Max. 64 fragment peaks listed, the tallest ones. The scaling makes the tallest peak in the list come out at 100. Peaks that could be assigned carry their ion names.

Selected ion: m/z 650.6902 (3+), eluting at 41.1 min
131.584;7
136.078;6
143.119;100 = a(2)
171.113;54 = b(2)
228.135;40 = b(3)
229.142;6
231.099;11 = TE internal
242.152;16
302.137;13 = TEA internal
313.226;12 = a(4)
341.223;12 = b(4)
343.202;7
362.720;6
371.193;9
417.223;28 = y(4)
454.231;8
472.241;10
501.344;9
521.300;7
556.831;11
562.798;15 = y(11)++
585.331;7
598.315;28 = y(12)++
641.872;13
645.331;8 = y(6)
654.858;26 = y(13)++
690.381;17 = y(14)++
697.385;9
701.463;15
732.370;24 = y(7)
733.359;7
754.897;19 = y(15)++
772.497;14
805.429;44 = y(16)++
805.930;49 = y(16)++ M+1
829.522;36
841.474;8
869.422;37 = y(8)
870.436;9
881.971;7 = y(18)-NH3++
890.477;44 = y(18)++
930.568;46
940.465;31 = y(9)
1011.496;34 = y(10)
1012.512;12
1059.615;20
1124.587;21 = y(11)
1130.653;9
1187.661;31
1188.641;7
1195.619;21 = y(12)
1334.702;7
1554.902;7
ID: AVGLTEALALAAHSLDGQGR
Confidence: very strong, 99%
Modifications: none
Calculated mass: 1949.0330 Da
Precursor error: +8.1 ppm
Probably mixed in: IGAETGASILLGAK [z=2] - b(3) 242.152, b(4) 371.193, b(5) 472.241, y(5) 501.344, y(7) 701.463, y(8) 772.497, y(9) 829.522, y(10) 930.568, y(11) 1059.615, y(12) 1130.653

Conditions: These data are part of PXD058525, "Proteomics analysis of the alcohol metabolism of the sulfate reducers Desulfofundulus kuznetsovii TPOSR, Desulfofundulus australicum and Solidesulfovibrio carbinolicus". Recorded for this sample: material: cells; genotype: wild type; treatment: electron donor: ethanol; dose: 20 mM; medium: sulfate basal medium with cobalt and vitamin B12; time: mid-exponential phase. The peptides result from digestion with trypsin. Instrument: Orbitrap Exploris 480; fragmentation: HCD.